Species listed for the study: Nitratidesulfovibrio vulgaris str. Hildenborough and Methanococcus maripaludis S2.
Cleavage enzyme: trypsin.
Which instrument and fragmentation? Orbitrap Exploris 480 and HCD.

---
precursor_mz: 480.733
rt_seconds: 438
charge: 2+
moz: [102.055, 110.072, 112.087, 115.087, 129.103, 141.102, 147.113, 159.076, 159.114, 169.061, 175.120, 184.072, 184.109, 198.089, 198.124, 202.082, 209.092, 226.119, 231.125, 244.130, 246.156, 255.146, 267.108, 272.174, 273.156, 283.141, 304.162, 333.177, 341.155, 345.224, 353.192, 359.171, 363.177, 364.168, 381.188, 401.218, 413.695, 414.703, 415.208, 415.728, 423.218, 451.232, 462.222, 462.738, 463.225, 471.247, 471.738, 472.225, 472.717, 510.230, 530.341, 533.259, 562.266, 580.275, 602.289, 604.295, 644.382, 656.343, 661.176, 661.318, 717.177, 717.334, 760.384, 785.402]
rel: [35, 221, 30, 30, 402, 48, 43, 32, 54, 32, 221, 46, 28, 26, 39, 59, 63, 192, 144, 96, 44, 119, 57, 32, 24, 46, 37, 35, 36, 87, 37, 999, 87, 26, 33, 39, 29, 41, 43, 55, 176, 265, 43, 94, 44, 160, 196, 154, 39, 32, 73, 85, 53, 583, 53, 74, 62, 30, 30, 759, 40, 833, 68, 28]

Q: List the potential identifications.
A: {"DKHEFER": "99%"}

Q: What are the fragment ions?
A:
359.171 → y5^2+
717.334 → y5
580.275 → y4
451.232 → y3
110.072 → immonium H
175.120 → y1
226.119 → b2-H2O
423.218 → y6^2+
244.130 → b2
363.177 → b3-H2O
267.108 → int(HE)
562.266 → y4-H2O
415.208 → y6-NH3^2+ 13C
414.703 → y6-NH3^2+
353.192 → a3
304.162 → y2
102.055 → immonium E
381.188 → b3
510.230 → b4
112.087 → immonium R-NH3